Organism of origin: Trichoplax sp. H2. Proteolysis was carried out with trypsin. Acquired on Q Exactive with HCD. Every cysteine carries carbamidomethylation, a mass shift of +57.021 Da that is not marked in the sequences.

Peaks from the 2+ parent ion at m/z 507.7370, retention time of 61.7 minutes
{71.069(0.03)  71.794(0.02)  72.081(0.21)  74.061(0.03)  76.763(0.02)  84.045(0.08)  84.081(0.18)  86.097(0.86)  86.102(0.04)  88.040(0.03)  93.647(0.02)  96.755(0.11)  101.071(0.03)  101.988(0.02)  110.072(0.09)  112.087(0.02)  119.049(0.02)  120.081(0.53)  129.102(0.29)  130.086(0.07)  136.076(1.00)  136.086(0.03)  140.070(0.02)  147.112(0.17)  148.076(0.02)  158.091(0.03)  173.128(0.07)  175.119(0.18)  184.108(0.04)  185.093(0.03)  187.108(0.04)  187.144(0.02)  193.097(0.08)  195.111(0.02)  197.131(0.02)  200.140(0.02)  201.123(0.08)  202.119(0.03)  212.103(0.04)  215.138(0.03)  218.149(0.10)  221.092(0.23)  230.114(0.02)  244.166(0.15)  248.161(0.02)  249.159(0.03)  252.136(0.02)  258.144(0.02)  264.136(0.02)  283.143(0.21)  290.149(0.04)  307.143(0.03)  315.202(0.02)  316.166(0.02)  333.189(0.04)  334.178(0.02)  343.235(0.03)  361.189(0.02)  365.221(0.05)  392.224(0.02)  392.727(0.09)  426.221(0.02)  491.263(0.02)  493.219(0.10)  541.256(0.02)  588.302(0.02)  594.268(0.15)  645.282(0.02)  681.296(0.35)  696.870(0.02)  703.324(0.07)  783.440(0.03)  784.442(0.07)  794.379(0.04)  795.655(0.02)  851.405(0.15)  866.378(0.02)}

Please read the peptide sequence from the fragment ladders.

Converting the precursor at m/z 507.7370 (2+) to neutral mass gives 1013.459 Da.

The y series goes from the C-terminus, and its starting value is water plus a proton (19.018):
y1 175.119: +156.101 = R
y3 333.189: +158.070 = maybe A + S, or G + T; order not shown
y4 493.219: +160.030 = C(+57.02)
y5 594.268: +101.049 = T
y6 681.296: +87.028 = S
y7 794.379: +113.083 = L/I
y8 851.405: +57.026 = G
The whole peptide (MH+) lies 163.06 above the last y ion, matching Y

Start at 1.007 (a proton) and follow the b series from the N-terminus:
b2 221.092: +220.085 = maybe G + Y; order not shown
b3 334.178: +113.086 = L/I

Result: YGLSTC[158.070]R, incomplete where a mass is shown. Mass does not tell L from I, so L stands for either.

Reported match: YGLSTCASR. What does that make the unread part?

- AS: calculated 158.069, observed 158.070
Whole peptide: calculated 1013.460 Da, measured 1013.459.

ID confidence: very strong, 99%
Annotation: imm. T at 74.061, imm. L/I at 86.097, imm. R-NH3 at 112.087, imm. Y at 136.076, y1-NH3 at 158.091, internal-LS-CO at 173.128, y1 at 175.119, a2 at 193.097, internal-LS at 201.123, b2 at 221.092, internal-GLS at 258.144, b3-H2O at 316.166, y3 at 333.189, b3 at 334.178, y4 at 493.219, y5 at 594.268, y6 at 681.296, y7 at 794.379, y8 at 851.405